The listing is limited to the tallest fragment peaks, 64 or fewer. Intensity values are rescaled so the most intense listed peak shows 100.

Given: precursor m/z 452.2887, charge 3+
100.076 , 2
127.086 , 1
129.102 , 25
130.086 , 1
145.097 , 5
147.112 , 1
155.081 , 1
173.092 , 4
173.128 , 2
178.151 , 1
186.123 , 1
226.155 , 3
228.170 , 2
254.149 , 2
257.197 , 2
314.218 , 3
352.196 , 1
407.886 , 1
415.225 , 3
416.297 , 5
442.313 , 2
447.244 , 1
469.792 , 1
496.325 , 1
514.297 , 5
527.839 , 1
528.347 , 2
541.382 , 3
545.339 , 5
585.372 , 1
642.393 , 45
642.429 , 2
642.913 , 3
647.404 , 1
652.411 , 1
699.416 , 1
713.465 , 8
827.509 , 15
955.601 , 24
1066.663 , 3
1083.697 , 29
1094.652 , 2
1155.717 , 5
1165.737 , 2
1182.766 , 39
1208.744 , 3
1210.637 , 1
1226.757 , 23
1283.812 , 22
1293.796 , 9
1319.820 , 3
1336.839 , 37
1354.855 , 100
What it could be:
1) ATVKKGKPELRK: confident, 99%
Molecular formula: C60H111N19O16
Calculated mass: 1353.8456 Da
Intensity explained: 76%
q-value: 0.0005
Order taken from the database: L10-R11
Ion assignments:
100.076 , 2 ?
127.086 , 1 ?
129.102 , 25 y1-H2O
130.086 , 1 y1-NH3
145.097 , 5 a2
147.112 , 1 y1
155.081 , 1 b2-H2O
173.092 , 4 b2
173.128 , 2 ?
178.151 , 1 ?
186.123 , 1 int KG
226.155 , 3 int KP
228.170 , 2 int VK
254.149 , 2 b3-H2O
257.197 , 2 int KK
314.218 , 3 int KKG
352.196 , 1 ?
407.886 , 1 ?
415.225 , 3 ?
416.297 , 5 y3
442.313 , 2 int KKGK
447.244 , 1 ?
469.792 , 1 y8-NH3 2+
496.325 , 1 ?
514.297 , 5 ?
527.839 , 1 ?
528.347 , 2 b5
541.382 , 3 ?
545.339 , 5 y4
585.372 , 1 b6
642.393 , 45 y5
642.429 , 2 ?
642.913 , 3 ?
647.404 , 1 ?
652.411 , 1 ?
699.416 , 1 ?
713.465 , 8 b7
827.509 , 15 y7
955.601 , 24 y8
1066.663 , 3 y9-NH3
1083.697 , 29 y9
1094.652 , 2 ?
1155.717 , 5 ?
1165.737 , 2 y10-NH3
1182.766 , 39 y10
1208.744 , 3 b11
1210.637 , 1 ?
1226.757 , 23 ?
1283.812 , 22 y11
1293.796 , 9 ?
1319.820 , 3 ?
1336.839 , 37 ?
1354.855 , 100 prec

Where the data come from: Organism(s): Homo sapiens. The peptides were analyzed without enzymatic digestion. Acquisition instrument: Orbitrap Fusion Lumos.